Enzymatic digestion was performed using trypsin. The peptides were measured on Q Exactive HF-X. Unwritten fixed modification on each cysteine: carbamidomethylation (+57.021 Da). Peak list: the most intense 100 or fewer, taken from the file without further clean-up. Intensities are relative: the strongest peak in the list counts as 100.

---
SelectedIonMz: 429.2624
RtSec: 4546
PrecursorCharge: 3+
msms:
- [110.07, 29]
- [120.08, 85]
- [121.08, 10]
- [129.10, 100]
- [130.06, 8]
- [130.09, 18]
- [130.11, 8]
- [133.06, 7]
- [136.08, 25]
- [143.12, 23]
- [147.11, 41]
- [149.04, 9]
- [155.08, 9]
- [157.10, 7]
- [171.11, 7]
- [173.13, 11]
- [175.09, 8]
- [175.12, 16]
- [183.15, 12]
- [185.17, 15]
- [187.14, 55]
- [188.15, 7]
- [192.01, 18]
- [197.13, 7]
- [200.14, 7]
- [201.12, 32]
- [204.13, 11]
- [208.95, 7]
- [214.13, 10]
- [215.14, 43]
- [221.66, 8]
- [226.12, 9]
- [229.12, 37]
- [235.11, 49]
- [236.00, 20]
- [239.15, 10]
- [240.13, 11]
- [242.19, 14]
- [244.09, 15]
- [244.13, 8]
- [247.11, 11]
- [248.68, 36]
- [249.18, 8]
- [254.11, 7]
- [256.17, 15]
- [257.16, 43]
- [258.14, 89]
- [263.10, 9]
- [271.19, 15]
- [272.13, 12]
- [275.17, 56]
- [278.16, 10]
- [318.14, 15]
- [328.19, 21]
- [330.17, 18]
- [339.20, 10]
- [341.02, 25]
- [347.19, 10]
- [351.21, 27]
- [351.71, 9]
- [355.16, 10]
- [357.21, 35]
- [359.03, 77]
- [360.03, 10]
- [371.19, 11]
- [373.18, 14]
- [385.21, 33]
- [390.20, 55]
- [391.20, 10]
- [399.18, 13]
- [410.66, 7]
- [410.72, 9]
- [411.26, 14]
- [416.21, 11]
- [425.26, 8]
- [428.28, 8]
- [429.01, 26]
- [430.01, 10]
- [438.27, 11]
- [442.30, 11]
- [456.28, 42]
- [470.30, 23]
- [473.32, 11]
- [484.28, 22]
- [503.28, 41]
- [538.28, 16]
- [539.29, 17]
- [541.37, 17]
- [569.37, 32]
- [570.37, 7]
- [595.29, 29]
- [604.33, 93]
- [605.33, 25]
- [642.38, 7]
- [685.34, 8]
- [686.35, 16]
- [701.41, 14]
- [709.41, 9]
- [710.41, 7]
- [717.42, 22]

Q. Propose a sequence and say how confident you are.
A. LKDIVITLDQK
Probability: 0.99
Runners-up: none in contention

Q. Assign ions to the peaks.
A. 129.10 [y1-H2O], 604.33 [y5], 258.14 [y2-NH3], 275.17 [y2], 390.20 [y3], 257.16 [y2-H2O], 456.28 [y8-H2O++], 503.28 [y4], 147.11 [y1], 357.21 [b3], 569.37 [b5], 605.33 [y5 isotope], 470.30 [b4], 717.42 [y6], 328.19 [int. DIV], 330.17 [int. TLD], 130.09 [y1-NH3], 373.18 [y3-NH3], 242.19 [b2], 442.30 [a4], 339.20 [b3-H2O], 391.20 [y3 isotope], 130.11 [y1-H2O isotope], 570.37 [b5 isotope]

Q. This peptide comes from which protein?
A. VWFD domain-containing protein (DPMN_105036, A0A9D4H8U5, Dreissena polymorpha), residues 1648 to 1658.